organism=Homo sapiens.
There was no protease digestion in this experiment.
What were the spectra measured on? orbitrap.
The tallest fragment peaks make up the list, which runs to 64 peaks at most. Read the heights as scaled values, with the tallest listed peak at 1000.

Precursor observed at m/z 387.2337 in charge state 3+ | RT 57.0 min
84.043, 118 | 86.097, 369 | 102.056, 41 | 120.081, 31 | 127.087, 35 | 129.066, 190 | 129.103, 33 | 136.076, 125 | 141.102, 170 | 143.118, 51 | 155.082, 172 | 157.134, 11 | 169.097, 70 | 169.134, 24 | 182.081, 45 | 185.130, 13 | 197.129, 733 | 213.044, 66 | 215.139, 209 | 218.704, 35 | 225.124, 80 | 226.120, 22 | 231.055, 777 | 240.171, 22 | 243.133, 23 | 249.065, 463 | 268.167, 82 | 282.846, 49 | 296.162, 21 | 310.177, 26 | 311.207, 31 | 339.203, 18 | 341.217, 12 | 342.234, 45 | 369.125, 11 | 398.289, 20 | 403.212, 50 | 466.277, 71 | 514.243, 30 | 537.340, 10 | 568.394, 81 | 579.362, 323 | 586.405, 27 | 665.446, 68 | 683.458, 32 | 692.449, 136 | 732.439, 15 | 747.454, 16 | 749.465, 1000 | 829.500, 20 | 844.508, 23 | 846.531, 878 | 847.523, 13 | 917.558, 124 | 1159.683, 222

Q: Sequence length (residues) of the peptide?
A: Its length is 10 residues.

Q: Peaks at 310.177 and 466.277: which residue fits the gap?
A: The distance between the peaks is 156.100, which fits the residue mass of arginine (R), 156.101.

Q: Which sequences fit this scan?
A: EIAPGIIRKY (99%)

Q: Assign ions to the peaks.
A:
* 182.08 = y1+
* 310.18 = y2+
* 466.28 = y3+
* 579.36 = y4+
* 692.45 = y5+
* 749.47 = y6+
* 846.53 = y7+
* 282.85 = y7+++
* 917.56 = y8+
* 243.13 = b2+
* 732.44 = y6-NH3+
* 829.50 = y7-NH3+
* 225.12 = b2-H2O+
* 296.16 = b3-H2O+
* 102.06 = a1+
* 215.14 = a2+
* 1159.68 = prec+
* 127.09 = internal PG-CO
* 141.10 = internal AP-CO
* 155.08 = internal PG
* 157.13 = internal IA-CO
* 169.10 = internal AP
* 185.13 = internal IA
* 226.12 = internal APG
* 268.17 = internal PGI
* 339.20 = internal IAPG
* 398.29 = internal IRK
* 665.45 = internal PGIIRK
* 84.04 = Imm-E-H2O
* 86.10 = Imm-L/I
* 136.08 = Imm-Y